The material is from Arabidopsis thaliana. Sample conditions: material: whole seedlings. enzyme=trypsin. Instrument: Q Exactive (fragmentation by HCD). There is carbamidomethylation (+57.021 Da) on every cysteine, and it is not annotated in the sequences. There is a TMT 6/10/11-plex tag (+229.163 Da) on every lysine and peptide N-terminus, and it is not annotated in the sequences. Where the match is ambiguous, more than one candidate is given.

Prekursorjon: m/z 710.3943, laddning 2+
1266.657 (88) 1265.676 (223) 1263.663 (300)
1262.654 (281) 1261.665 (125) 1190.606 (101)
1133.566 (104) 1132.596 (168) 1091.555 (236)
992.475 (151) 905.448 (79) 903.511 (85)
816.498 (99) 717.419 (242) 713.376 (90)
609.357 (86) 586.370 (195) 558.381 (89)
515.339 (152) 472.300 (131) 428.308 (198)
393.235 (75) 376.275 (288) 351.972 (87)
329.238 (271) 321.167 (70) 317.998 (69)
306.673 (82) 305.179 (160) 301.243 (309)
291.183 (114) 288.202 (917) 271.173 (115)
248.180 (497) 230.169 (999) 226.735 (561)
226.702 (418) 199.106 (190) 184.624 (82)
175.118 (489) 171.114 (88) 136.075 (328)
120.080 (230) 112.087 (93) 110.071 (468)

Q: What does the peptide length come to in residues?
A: It contains 11 residues.

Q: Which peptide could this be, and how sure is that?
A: VVSAMVSNDLR
Chance of being right: 0.99
Runners-up: n/a

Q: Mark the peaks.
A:
mz,ion
112.087,immonium R-NH3
175.118,y1
230.169,cleaved tag
271.173,y2-NH3
288.202,y2
301.243,a1
329.238,b1
428.308,b2
515.339,b3
558.381,a4
586.370,b4
717.419,b5
816.498,b6
903.511,b7
905.448,y8
992.475,y9
1091.555,y10
1132.596,b9

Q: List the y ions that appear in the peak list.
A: y1, y2, y8, y9 and y10.

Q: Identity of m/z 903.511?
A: The m/z 903.511 peak is b7, meaning the first 7 residues (VVSAMVS), charge 1+.

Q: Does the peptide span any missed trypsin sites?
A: None were missed.